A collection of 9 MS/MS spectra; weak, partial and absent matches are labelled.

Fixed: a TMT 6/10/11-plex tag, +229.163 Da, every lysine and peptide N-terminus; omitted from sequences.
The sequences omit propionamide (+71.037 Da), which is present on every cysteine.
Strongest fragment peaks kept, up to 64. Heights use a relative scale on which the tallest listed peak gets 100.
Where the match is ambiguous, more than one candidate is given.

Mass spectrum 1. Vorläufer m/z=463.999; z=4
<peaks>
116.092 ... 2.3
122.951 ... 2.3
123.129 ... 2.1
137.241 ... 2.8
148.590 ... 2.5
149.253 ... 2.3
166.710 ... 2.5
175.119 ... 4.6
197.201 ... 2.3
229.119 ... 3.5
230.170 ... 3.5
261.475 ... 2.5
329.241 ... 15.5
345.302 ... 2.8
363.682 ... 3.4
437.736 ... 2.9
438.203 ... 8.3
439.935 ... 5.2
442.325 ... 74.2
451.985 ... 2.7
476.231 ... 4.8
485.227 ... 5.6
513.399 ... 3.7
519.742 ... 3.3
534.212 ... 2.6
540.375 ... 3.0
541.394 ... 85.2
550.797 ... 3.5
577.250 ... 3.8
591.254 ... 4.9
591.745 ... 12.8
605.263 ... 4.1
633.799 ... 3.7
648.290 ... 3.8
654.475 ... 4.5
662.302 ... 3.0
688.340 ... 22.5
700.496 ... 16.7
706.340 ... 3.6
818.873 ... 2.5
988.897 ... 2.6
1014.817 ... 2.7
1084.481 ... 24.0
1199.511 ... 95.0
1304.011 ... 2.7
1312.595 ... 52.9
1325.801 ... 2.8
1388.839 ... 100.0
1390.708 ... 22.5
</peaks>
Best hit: VLVLDDT[Formyl]NHERER - good, 85%
Labelled peaks: y1 = 175.12; y5++ = 363.68; y7++ = 485.23; y8 = 1084.48; y9 = 1199.51; y10 = 1312.60; y10+++ = 438.20; y11++ = 706.34; b1 = 329.24; b2 = 442.33; b3 = 541.39; b4 = 654.48; y7-H2O++ = 476.23; y9-H2O++ = 591.25; y9-NH3++ = 591.75; y10-NH3++ = 648.29; a3 = 513.40; int(LD) = 229.12; intact tag = 230.17

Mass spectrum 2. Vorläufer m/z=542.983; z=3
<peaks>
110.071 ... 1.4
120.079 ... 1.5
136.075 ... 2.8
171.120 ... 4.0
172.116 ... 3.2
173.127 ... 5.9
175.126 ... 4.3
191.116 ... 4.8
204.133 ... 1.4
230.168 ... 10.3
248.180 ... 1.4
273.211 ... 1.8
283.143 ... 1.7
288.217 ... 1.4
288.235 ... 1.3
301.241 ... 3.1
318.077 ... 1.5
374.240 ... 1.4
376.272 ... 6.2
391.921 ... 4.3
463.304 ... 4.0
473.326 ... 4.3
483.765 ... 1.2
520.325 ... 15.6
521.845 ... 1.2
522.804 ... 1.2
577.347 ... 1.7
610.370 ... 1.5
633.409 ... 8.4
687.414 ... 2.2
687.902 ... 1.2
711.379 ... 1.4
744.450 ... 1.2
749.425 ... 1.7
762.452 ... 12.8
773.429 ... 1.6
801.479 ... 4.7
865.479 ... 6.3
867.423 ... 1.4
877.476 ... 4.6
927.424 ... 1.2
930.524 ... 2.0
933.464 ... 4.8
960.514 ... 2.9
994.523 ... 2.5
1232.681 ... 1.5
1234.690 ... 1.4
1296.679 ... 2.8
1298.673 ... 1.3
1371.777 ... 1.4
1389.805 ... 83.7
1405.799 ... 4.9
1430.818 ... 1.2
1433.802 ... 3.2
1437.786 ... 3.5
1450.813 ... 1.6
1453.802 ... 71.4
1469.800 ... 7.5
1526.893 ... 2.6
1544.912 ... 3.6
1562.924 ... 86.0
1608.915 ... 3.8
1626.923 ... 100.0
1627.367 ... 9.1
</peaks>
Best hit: KM[Dioxidation]DELGSK - tentative, 40%
Labelled peaks: y1 = 376.27; y2 = 463.30; y3 = 520.33; y4 = 633.41; y5 = 762.45; y6 = 877.48; b3 = 865.48; b4 = 994.52; precursor = 1626.92; intact tag = 230.17

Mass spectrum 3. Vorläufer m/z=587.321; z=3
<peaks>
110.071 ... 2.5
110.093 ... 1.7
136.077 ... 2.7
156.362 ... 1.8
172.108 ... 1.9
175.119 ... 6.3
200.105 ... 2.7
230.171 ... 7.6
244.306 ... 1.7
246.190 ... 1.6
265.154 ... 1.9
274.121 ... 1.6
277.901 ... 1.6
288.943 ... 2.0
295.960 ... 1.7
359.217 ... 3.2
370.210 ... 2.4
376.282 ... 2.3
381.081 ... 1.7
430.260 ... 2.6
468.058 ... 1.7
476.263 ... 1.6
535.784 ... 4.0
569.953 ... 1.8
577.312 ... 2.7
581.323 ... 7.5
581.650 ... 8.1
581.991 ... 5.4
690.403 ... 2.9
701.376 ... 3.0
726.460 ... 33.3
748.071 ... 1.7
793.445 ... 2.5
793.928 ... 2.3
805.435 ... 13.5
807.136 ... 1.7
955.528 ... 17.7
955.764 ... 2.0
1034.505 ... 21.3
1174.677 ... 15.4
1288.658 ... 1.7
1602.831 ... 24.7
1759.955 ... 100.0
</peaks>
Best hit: EAFLN[Deamidated]GGDGHKR - firm, 99%
Labelled peaks: y1 = 175.12; y4 = 726.46; y7 = 955.53; y8++ = 535.78; y11++ = 701.38; b1 = 359.22; b3 = 577.31; b4 = 690.40; b5 = 805.44; b8 = 1034.51; precursor-H2O+++ = 581.32; precursor-NH3+++ = 581.65; precursor = 1759.96; imm(H) = 110.07; intact tag = 230.17

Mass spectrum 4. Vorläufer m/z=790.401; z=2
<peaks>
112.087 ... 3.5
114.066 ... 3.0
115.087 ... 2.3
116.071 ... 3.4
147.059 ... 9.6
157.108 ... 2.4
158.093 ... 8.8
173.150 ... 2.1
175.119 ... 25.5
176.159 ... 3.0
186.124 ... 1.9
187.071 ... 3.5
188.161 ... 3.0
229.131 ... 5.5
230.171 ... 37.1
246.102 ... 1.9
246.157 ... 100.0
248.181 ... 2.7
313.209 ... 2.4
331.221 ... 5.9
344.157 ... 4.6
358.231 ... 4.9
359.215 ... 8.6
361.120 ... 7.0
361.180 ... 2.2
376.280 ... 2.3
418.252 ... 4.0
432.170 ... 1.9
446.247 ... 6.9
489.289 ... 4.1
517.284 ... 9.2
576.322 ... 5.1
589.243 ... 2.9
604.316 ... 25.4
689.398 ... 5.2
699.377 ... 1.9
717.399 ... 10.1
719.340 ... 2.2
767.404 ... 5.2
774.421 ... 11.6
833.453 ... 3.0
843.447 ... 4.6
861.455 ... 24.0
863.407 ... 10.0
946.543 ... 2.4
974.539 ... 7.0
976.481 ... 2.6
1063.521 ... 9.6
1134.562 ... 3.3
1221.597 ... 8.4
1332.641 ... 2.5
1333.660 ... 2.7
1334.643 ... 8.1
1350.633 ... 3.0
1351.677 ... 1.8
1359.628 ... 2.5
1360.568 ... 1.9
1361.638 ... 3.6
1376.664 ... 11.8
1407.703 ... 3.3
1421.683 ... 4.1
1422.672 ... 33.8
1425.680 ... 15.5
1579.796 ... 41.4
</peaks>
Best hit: T[Formyl]SASIGSLCADAR - fair, 75%; or TS[Formyl]ASIGSLCADAR - speculative, 15%
Labelled peaks (top candidate): y1 = 175.12; y2 = 246.16; y3 = 361.18; y8 = 863.41; y9 = 976.48; y10 = 1063.52; y11 = 1134.56; y12 = 1221.60; b1 = 359.22; b2 = 446.25; b3 = 517.28; b4 = 604.32; b5 = 717.40; b6 = 774.42; b7 = 861.46; b8 = 974.54; b11 = 1334.64; y1-H2O = 157.11; y1-NH3 = 158.09; y2-NH3 = 229.13; y3-NH3 = 344.16; y5-NH3 = 589.24; b7-H2O = 843.45; a1 = 331.22; a2 = 418.25; a3 = 489.29; a4 = 576.32; a8 = 946.54; precursor = 1579.80; int(AD) = 187.07; int(CAD) = 361.12; imm(R-NH3) = 112.09; intact tag = 230.17

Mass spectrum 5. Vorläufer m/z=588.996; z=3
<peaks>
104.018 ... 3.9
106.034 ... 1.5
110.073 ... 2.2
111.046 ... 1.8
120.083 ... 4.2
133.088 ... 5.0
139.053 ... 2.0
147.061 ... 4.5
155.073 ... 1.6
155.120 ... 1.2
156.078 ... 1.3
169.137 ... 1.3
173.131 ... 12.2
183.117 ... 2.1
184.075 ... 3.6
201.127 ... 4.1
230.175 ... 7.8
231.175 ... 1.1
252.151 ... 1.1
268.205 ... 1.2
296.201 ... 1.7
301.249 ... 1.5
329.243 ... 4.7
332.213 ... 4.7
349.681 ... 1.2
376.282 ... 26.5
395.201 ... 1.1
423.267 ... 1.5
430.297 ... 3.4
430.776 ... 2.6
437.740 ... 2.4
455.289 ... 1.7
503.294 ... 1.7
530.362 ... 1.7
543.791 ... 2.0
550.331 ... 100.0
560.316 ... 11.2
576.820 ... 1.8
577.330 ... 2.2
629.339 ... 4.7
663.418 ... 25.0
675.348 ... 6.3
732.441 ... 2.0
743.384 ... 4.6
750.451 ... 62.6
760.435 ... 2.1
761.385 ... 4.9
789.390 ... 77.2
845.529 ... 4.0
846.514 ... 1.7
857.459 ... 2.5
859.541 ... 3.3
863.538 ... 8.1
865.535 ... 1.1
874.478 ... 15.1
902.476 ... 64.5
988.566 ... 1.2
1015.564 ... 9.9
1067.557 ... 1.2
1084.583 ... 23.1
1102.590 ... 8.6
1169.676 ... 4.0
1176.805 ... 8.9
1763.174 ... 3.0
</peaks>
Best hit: VCGS[Formyl]NLLSICK - good, 90%
Labelled peaks: y1 = 376.28; y2 = 550.33; y3 = 663.42; y3++ = 332.21; y4 = 750.45; y5 = 863.54; b1 = 329.24; b2 = 503.29; b3 = 560.32; b4 = 675.35; b5 = 789.39; b6 = 902.48; b7 = 1015.56; b8 = 1102.59; y4-H2O = 732.44; y5-H2O = 845.53; y5-NH3 = 846.51; y5-H2O++ = 423.27; b8-H2O = 1084.58; a1 = 301.25; a6 = 874.48; int(LS-CO) = 173.13; int(LS-H2O) = 183.12; int(LS) = 201.13; intact tag = 230.18; intact tag M+1 = 231.18

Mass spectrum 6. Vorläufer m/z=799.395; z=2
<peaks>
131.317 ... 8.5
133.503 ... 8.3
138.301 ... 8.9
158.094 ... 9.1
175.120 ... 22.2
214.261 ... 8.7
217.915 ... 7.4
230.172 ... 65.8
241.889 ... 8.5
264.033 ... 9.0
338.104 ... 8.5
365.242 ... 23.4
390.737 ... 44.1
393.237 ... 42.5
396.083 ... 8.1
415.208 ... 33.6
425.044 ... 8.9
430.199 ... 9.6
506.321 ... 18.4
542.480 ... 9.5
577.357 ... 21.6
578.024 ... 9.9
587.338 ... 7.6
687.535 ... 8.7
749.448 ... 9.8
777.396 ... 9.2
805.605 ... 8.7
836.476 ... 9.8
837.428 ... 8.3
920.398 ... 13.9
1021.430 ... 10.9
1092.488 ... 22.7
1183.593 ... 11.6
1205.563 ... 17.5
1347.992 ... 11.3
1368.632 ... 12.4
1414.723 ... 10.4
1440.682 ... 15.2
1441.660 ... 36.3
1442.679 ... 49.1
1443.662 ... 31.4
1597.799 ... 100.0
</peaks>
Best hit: unidentified

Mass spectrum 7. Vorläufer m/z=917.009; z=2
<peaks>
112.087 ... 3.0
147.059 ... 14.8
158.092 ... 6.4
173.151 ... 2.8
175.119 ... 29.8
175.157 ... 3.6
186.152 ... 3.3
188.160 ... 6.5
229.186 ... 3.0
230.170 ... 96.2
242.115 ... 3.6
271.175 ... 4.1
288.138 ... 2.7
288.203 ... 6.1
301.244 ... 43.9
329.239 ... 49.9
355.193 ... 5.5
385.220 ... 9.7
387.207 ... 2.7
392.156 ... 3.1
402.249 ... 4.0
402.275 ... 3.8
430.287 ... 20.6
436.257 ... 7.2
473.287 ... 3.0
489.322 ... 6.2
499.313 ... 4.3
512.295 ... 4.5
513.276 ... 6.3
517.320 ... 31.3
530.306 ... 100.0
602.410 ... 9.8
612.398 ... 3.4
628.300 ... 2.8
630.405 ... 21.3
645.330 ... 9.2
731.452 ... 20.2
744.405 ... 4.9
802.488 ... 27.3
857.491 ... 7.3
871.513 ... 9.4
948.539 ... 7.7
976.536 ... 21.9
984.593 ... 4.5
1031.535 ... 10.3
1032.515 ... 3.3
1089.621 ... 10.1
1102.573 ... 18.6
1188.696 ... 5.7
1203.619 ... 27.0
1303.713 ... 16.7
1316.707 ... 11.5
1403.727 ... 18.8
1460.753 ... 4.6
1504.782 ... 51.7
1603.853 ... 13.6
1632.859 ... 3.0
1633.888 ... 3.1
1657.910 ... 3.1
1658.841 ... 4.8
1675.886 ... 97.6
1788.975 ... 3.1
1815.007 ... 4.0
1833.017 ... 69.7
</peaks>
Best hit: VTSLTACLVN[Deamidated]QNLR - firm, 99%
Labelled peaks: y1 = 175.12; y2 = 288.20; y3 = 402.25; y4 = 530.31; y5 = 645.33; y6 = 744.41; y7 = 857.49; y8 = 1031.54; y9 = 1102.57; y10 = 1203.62; y11 = 1316.71; y12 = 1403.73; y13 = 1504.78; b1 = 329.24; b2 = 430.29; b3 = 517.32; b4 = 630.41; b5 = 731.45; b6 = 802.49; b7 = 976.54; b8 = 1089.62; b9 = 1188.70; b10 = 1303.71; y1-NH3 = 158.09; y2-NH3 = 271.18; y3-NH3 = 385.22; y4-H2O = 512.30; y4-NH3 = 513.28; y5-NH3 = 628.30; b3-H2O = 499.31; b4-H2O = 612.40; a1 = 301.24; a3 = 489.32; a4 = 602.41; a7 = 948.54; precursor = 1833.02; int(CL) = 288.14; int(CLV) = 387.21; imm(R-NH3) = 112.09; intact tag = 230.17

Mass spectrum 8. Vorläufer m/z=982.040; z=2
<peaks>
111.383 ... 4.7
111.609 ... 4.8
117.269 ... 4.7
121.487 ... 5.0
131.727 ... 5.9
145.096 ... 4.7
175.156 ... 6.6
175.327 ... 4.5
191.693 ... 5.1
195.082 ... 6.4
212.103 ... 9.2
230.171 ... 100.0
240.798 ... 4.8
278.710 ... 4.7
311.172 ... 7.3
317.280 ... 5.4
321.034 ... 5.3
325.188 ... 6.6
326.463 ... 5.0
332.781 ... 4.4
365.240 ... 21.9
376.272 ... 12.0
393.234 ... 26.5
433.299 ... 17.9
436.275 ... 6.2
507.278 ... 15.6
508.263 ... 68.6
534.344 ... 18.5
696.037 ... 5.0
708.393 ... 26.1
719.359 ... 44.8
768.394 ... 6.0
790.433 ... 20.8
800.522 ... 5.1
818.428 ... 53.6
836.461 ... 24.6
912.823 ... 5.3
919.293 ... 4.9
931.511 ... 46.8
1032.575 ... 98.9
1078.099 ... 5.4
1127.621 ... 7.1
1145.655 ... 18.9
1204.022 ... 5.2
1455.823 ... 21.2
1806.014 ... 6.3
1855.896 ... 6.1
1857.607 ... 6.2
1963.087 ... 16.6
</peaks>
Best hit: YN[Deamidated]PNVLPVQCTGK - firm, 98%
Labelled peaks: y1 = 376.27; y2 = 433.30; y3 = 534.34; y4 = 708.39; y5 = 836.46; y7 = 1032.58; y8 = 1145.66; y11 = 1455.82; b1 = 393.23; b2 = 508.26; b4 = 719.36; b5 = 818.43; b6 = 931.51; b8 = 1127.62; a1 = 365.24; a5 = 790.43; precursor = 1963.09; int(PN) = 212.10; int(PNV) = 311.17; int(PVQ) = 325.19; intact tag = 230.17

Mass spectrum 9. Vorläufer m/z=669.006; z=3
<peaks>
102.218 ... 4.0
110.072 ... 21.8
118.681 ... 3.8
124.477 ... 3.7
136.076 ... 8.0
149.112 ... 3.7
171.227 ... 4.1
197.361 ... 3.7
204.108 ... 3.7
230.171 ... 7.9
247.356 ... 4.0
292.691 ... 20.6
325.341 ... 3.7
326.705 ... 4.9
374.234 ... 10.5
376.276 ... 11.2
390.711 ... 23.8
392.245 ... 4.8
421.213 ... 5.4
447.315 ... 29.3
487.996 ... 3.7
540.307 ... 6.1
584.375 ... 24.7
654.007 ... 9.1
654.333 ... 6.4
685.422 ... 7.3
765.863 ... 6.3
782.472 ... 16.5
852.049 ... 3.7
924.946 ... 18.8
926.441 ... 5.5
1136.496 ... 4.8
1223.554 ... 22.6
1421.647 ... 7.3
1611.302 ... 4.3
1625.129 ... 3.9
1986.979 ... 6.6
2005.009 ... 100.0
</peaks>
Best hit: FYYS[Formyl]SGSSSPTHAK - speculative, 20%; or FYYSS[Formyl]GSSSPTHAK - speculative, 20%; or FYYSSGS[Formyl]SSPTHAK - speculative, 20%; or FYYSSGSS[Formyl]SPTHAK - speculative, 20%
Labelled peaks (top candidate): y1 = 376.28; y2 = 447.32; y3 = 584.38; y3++ = 292.69; y4 = 685.42; y5 = 782.47; b2 = 540.31; b8 = 1136.50; b9 = 1223.55; b11 = 1421.65; precursor = 2005.01; imm(H) = 110.07; imm(Y) = 136.08; intact tag = 230.17

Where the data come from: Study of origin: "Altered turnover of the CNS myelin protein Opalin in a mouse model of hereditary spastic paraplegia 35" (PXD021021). Sample species: Mus musculus. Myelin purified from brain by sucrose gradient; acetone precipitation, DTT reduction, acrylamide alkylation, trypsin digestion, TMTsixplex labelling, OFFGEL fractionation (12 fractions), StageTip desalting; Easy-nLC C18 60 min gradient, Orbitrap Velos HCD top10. Enzyme: trypsin. Data were collected on LTQ Orbitrap Velos. Where isotope peaks gave a fragment's charge, it was converted to its singly charged m/z.